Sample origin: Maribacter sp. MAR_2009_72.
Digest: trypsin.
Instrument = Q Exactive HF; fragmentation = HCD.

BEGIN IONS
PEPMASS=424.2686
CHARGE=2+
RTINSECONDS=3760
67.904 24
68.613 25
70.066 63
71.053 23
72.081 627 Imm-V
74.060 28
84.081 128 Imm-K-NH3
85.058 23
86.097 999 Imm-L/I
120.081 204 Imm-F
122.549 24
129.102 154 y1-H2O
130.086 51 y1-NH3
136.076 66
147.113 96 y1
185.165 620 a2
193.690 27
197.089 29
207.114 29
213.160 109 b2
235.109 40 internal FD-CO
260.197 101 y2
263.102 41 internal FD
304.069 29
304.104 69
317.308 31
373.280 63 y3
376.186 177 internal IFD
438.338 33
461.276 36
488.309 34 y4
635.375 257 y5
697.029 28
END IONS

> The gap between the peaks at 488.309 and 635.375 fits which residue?
A residue mass of 147.068, that of phenylalanine (F), matches the observed gap of 147.066.

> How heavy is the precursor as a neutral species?
From (m/z − 1.00728) × 2 we get 846.523 Da.

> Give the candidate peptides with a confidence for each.
VIFDILK
Match confidence: almost certain

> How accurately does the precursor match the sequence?
Theory gives m/z 424.2680; the error is then +1.4 ppm.

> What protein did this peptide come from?
Lysine--tRNA ligase (lysS, A0ABY0TZG1, Maribacter dokdonensis), residues 508 to 514; number of other genes with the same peptide: 1.

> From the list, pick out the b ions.
b2.

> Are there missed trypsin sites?
None present.